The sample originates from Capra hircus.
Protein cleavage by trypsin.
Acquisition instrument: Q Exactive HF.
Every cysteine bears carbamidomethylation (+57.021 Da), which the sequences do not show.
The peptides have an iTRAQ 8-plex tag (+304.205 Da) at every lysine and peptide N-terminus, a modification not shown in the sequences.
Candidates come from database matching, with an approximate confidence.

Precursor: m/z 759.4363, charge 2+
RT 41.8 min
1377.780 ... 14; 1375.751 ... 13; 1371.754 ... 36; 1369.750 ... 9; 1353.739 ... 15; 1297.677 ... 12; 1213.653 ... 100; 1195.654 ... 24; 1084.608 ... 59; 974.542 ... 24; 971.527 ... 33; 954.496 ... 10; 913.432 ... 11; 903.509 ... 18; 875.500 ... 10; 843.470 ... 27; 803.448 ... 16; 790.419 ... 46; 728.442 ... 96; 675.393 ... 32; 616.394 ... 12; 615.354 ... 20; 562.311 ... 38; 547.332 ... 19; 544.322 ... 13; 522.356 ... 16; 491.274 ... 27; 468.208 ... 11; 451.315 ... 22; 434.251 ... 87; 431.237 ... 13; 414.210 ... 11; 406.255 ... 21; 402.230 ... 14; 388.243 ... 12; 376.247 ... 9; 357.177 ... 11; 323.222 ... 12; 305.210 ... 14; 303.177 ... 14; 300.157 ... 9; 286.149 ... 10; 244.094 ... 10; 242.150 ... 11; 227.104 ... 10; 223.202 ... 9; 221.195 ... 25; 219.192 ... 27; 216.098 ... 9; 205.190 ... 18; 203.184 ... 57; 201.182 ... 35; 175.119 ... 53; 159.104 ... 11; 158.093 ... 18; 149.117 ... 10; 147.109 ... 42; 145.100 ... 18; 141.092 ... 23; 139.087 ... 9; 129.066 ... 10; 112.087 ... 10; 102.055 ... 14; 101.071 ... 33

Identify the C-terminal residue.
Arginine, symbol R.

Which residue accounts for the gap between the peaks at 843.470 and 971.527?
The difference is 128.057, which corresponds to glutamine (Q), residue mass 128.059.

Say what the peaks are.
y1 175.119, y3 303.177, y4 431.237, y5 544.322, y6 615.354, y7 728.442, y8 843.470, y9 971.527, y10 1084.608, b1 434.251, b2 547.332, b3 675.393, b4 790.419, b5 903.509, b6 974.542, y1-NH3 158.093, y3-NH3 286.149, y4-NH3 414.210, y9-NH3 954.496, a1 406.255, int. GA 129.066, int. QD-CO 216.098, int. LQ 242.150, int. QD 244.094, int. DLA 300.157, int. LQD 357.177, immonium Q 101.071, immonium E 102.055, immonium R-NH3 112.087, cleaved tag 305.210

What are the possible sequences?
#1 ELQDLALQGAR - fairly high

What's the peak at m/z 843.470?
The ion observed at m/z 843.470 is y8. It represents the last 8 residues (DLALQGAR), charge 1+.

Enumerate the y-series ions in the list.
y1, y3, y4, y5, y6, y7, y8, y9 and y10.

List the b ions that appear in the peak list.
b1, b2, b3, b4, b5 and b6.